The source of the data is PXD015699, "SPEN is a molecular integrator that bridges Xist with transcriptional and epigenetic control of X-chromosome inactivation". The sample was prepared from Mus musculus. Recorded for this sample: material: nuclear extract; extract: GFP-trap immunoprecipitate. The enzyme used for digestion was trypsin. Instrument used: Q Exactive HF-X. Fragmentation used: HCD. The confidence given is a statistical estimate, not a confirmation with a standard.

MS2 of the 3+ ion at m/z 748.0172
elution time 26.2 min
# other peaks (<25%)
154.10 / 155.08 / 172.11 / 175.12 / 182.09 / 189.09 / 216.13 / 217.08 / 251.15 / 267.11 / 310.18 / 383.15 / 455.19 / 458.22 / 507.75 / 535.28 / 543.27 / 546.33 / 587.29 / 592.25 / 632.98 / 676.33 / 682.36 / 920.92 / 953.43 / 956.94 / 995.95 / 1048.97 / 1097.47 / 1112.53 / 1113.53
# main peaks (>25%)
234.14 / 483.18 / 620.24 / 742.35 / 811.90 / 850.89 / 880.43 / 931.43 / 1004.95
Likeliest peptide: SEEHHLYSNPVREEATESK
Estimated confidence: 90%
Lower-ranked matches: none close
Modified residues: none
Molecular formula: C94H144N28O36
Precursor error: -0.0 ppm
Share of listed intensity explained: 65%
Cleavages seen: 6 of 18
Source protein: U2 snRNP-associated SURP motif-containing protein (U2surp, Q6NV83)
Residues: 811-829
Taxon: Mus musculus
Observed mass: 2241.030 Da
Residues whose order the peaks leave open: S1-E2, L6-N9, P10-E17, S18-K19
Assignments:
y2 234.14
y15 2+ 880.43
b17 2+ 1004.95
y14 2+ 811.90
b4 483.18
precursor-NH3 3+ 742.35
b16-H2O 2+ 931.43
b5 620.24
y16 3+ 632.98
a5 592.25
y2-H2O 216.13
a4 455.19
b17-H2O 2+ 995.95
b2 217.08
internal EH 267.11
b9 1097.47
internal HL 251.15
a2 189.09